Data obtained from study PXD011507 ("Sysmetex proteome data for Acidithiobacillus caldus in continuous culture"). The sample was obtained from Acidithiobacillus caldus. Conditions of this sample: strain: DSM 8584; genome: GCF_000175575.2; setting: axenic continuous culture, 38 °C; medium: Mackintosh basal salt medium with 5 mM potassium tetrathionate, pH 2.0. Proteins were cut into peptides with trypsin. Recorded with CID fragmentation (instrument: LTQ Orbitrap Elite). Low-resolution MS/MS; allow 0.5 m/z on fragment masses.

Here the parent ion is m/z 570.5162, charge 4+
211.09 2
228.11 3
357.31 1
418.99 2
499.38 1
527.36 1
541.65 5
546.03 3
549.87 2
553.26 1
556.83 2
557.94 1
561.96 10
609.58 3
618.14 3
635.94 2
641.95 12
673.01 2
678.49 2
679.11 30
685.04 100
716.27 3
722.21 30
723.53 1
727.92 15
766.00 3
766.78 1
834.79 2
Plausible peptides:
- VQEALAHSPEDRGYGSEDRY 90%
Mods: none; Formula: C96H143N29O36; Calculated mass: 2278.0251 Da; Mass error: +4.7 ppm; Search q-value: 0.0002; Source protein: Uncharacterized protein (BAE27_11745, A0A1E7YKJ9); Protein's organism: Acidithiobacillus caldus
Annotated peaks: 609.58 -> y10 2+; 722.21 -> y12 2+ +PE; 766.00 -> y13 2+ +S; 556.83 -> y14 3+ +H; 618.14 -> y16 3+ +LA; 641.95 -> y17 3+ +A; 685.04 -> y18 3+ +E; 228.11 -> b2 +VQ; 679.11 -> y18-H2O 3+ or y18-NH3 3+